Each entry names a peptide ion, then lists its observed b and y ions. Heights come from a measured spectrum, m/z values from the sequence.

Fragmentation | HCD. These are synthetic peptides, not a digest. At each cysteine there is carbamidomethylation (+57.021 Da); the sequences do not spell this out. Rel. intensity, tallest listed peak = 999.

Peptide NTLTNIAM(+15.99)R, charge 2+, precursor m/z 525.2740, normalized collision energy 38
175.119 260 y1
216.098 689 b2
322.154 70 y2
393.191 320 y3
430.230 20 b4
506.276 130 y4
620.318 180 y5
657.357 999 b6
721.366 290 y6
834.450 100 y7

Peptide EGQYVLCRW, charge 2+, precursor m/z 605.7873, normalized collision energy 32
187.071 10 b2
205.097 20 y1
315.130 180 b3
361.198 110 y2
478.193 50 b4
503.742 90 b8^2+
521.229 350 y3
577.262 20 b5
634.313 999 y4
733.381 579 y5
896.445 549 y6
1006.477 10 b8
1024.503 30 y7
1081.525 30 y8

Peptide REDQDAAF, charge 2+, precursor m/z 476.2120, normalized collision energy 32
166.086 719 y1
237.123 150 y2
265.122 20 b4^2+
286.151 30 b2
322.635 60 b5^2+
401.178 160 b3
529.237 80 b4
644.263 999 b5
715.301 629 b6
786.338 460 b7

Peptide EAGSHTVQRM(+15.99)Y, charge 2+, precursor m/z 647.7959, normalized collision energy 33
201.087 166 b2
475.729 692 y7^2+
482.199 346 b5
485.218 346 y3
519.245 333 y8^2+
547.756 423 y9^2+
557.259 551 b10^2+
583.275 666 y10^2+
613.276 551 y4
712.345 666 y5
810.374 282 b8
813.392 999 y6
950.451 359 y7

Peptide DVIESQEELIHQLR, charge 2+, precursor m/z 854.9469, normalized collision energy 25
175.119 180 y1
215.103 430 b2
288.203 190 y2
328.187 330 b3
416.262 380 y3
457.229 230 b4
544.261 80 b5
553.320 999 y4
583.320 40 y9^2+
626.836 390 y10^2+
666.405 350 y5
672.320 50 b6
691.357 450 y11^2+
747.899 679 y12^2+
779.489 230 y6
797.433 140 y13^2+
801.362 120 b7
908.531 260 y7
930.405 130 b8
1037.574 270 y8
1043.489 150 b9
1156.573 80 b10
1165.632 170 y9
1252.664 350 y10
1293.632 100 b11
1381.707 260 y11
1421.691 60 b12
1494.791 50 y12
1534.775 60 b13

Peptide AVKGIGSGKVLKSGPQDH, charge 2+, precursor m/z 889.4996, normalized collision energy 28
156.077 200 y1
171.113 20 b2
271.104 100 y2
299.208 70 b3
356.229 220 b4
469.313 210 b5
496.215 120 y4
526.335 60 b6
553.237 180 y5
613.367 40 b7
626.836 20 y12^2+
640.269 280 y6
655.347 30 y13^2+
711.889 30 y14^2+
740.399 420 y15^2+
754.451 70 b16^2+
768.363 180 y7
798.483 120 b9
804.447 569 y16^2+
811.965 999 b17^2+
853.981 50 y17^2+
881.448 230 y8
897.552 140 b10
980.516 140 y9
1010.636 170 b11
1108.611 40 y10
1138.731 160 b12
1165.632 110 y11
1225.763 70 b13
1252.664 100 y12
1282.784 60 b14
1309.686 360 y13
1422.770 40 y14
1479.791 120 y15
1507.896 40 b16
1622.922 60 b17

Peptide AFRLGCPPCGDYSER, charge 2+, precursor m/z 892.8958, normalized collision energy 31
175.119 529 y1
219.113 60 b2
375.214 170 b3
540.724 260 y9^2+
554.257 999 y4
705.350 420 b6
726.305 80 y6
783.843 50 y13^2+
983.389 70 y8
1080.442 669 y9
1231.535 969 b11
1297.494 250 y11
1410.578 230 y12
1610.673 150 b14

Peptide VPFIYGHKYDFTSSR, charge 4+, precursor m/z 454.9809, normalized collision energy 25
175.095 20 y3^2+
175.119 10 y1
197.128 40 b2
225.619 40 y4^2+
262.151 80 y2
299.153 20 y5^2+
349.183 440 y3
450.231 210 y4
454.214 10 y11^3+
491.909 30 y12^3+
502.246 40 y8^2+
540.932 140 y13^3+
570.775 60 y9^2+
573.283 999 y14^3+
597.299 90 y5
599.286 90 y10^2+
610.809 20 b10^2+
680.818 300 y11^2+
684.343 30 b11^2+
712.326 50 y6
737.360 280 y12^2+
810.894 140 y13^2+
875.389 90 y7
1003.484 20 y8

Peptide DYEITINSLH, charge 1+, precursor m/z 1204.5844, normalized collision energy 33
156.077 999 y1
269.161 250 y2
279.098 340 b2
356.193 230 y3
408.140 909 b3
470.236 450 y4
521.224 250 b4
583.320 210 y5
622.272 380 b5
684.367 240 y6
735.356 40 b6
797.452 70 y7
849.399 30 b7
926.494 30 y8
936.431 60 b8
1089.557 30 y9